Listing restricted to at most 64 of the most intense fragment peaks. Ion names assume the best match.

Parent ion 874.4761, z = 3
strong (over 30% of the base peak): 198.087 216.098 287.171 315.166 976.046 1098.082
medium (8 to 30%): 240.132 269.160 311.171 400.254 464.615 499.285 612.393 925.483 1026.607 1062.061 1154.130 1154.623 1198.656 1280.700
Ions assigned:
612.39,y5
1026.61,y9
1198.66,y11 +GD
976.05,y18++
1062.06,y20++ +GD
1154.13,y22++ +LA
216.10,b3 +GSA
315.17,b4 +V
499.29,b6 +LA
1280.70,y12-NH3
198.09,b3-H2O
287.17,a4
Peptide: GSAVLAGDPGSWLLVGDETAIPAIRR [90%]
Elemental formula: C116H189N33O36
Calculated monoisotopic mass: 2620.3973 Da
Error: +3.5 ppm
Intensity explained: 79%
Bonds covered: 7 of 25
Neutral mass: 2620.406 Da

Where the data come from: Sample origin: Microbacterium sp. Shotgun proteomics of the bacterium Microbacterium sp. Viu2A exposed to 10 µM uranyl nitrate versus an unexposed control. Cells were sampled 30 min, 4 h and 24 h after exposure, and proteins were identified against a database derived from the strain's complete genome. Experimental condition: strain: Viu2A. enzyme=trypsin. Instrument | Q Exactive HF.